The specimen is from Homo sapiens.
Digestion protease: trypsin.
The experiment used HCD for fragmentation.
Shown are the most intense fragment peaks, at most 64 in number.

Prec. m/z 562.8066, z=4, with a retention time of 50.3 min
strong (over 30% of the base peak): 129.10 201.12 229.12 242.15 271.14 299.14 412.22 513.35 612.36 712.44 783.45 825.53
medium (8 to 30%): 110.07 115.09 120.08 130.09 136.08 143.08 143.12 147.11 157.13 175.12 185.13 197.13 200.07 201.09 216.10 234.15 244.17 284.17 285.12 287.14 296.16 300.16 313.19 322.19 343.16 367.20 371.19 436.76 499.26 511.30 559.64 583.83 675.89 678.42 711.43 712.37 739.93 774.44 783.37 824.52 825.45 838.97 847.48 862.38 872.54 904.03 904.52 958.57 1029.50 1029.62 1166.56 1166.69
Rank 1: AAVEALQSQALHATSQQ(+0.98)PLRK 35%; or AAVEALQSQALHATSQ(+0.98)QPLRK 35%; or AAVEALQ(+0.98)SQALHATSQQPLRK 10%; or AAVEALQSQ(+0.98)ALHATSQQPLRK 5%
From protein: Septin-8 (SEPTIN8, Q92599) | Species: Homo sapiens | Precursor neutral mass: 2247.197 Da
Peak assignments, taking the likeliest candidate: 147.11: y(1), 513.35: y(4), 143.08: b(2), 242.15: b(3), 371.19: b(4), 129.10: y(1)-H2O, 130.09: y(1)-NH3, 313.19: y(5)-NH3^2, 115.09: a(2), 110.07: H immonium